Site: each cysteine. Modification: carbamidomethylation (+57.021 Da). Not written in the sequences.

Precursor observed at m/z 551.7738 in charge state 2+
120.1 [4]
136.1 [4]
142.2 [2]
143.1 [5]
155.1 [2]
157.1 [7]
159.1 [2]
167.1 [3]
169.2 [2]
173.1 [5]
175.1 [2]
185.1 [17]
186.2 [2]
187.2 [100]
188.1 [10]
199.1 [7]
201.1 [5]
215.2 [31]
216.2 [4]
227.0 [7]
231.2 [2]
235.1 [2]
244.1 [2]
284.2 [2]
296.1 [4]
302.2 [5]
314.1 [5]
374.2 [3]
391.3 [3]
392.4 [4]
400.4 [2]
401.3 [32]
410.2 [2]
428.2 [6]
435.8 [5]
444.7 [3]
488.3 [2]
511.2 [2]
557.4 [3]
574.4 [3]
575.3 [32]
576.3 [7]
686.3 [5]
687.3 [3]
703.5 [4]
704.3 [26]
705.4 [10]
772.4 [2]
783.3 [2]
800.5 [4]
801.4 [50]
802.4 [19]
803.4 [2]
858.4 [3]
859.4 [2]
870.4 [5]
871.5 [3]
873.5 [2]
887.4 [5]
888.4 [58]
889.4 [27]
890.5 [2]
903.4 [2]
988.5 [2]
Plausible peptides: {"TLSPEFNER(+10)": "99%"}
Modifications: a heavy SILAC label on R9
Formula: C41[13C]6H73N9[15N]4O17
Precursor error: +0.0 ppm
Share of listed intensity explained: 78%
From protein: Extended synaptotagmin-1 (ESYT1, Q9BSJ8)
Residues: 1032-1040
Taxon: Homo sapiens
Precursor neutral mass: 1101.533 Da
Assignments:
120.1  F immonium
167.1  y1-H2O
185.1  y1
187.2  a2
215.2  b2
284.2  b3-H2O
296.1  y2-H2O
302.2  b3
314.1  y2
401.3  y6++
410.2  y3-H2O
428.2  y3
444.7  y7++
557.4  y4-H2O
575.3  y4
576.3  y4 13C
686.3  y5-H2O
704.3  y5
705.4  y5 13C
772.4  b7-NH3
783.3  y6-H2O
801.4  y6
802.4  y6 13C
870.4  y7-H2O
888.4  y7
889.4  y7 13C

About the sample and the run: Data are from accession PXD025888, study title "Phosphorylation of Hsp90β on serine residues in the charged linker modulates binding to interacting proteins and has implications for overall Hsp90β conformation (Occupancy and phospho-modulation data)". This one is from Homo sapiens. Spectrometer: Orbitrap Fusion. Fragment tolerance: 0.5 m/z.